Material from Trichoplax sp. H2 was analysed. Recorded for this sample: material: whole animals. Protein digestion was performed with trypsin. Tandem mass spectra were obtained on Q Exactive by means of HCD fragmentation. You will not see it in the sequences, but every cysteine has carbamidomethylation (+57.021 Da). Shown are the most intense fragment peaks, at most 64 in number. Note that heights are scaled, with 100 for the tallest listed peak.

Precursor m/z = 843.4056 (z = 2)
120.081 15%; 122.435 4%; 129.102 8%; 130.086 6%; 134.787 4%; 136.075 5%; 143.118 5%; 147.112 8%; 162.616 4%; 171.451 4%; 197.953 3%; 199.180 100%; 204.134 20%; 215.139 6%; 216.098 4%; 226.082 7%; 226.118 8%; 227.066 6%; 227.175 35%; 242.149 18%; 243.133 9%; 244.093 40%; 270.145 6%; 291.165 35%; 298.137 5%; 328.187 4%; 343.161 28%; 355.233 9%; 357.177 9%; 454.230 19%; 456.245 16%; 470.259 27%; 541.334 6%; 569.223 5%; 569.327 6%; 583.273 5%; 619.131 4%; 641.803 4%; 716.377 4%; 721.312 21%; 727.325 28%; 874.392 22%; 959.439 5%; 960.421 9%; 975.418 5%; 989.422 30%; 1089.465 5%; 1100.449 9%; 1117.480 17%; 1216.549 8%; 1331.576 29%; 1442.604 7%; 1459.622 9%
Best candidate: IIQDVQDFGSEYSGK
Posterior probability: 99%
Modifications: none; Theoretical neutral mass: 1684.7944 Da; Bond coverage: 12 of 14; Source protein: Thioredoxin domain-containing protein (TRIADDRAFT_60230, B3S7N1); Stretches of unproven order: G9-S10
Peak annotations: immonium F (120.081); y1-H2O+ (129.102); y1-NH3+ (130.086); immonium Y (136.075); y1+ (147.112); a2+ (199.180); y2+ (204.134); int(QD-CO) (216.098); b2+ (227.175); int(IQ) (242.149); int(QD) (244.093); y3+ (291.165); int(QDV) (343.161); b3+ (355.233); int(IQD) (357.177); y4+ (454.230); int(IQDV) (456.245); b4+ (470.259); a5+ (541.334); b5+ (569.327); y5+ (583.273); y13-H2O++ (721.312); y7+ (727.325); y8+ (874.392); y9+ (989.422); y10-NH3+ (1100.449); y10+ (1117.480); y11+ (1216.549); y12+ (1331.576); y13-NH3+ (1442.604); y13+ (1459.622)